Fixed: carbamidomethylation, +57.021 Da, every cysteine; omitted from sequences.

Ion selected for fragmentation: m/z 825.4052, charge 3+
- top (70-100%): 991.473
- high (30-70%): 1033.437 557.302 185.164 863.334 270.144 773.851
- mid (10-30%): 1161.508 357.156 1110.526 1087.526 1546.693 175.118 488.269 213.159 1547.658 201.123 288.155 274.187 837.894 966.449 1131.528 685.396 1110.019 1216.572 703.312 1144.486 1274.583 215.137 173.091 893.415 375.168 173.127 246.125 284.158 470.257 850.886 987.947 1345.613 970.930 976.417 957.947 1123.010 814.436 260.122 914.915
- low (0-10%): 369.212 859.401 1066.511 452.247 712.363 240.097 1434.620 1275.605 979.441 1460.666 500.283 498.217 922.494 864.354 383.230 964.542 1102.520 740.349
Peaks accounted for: no ion series assigned
Suggested sequence: unknown
Neutral mass: 2473.194 Da

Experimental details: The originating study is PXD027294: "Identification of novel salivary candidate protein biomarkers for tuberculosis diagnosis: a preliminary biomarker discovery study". Taxon: Homo sapiens. Recorded for this sample: material: saliva. Protease: trypsin. Instrument: Q Exactive (fragmentation by HCD).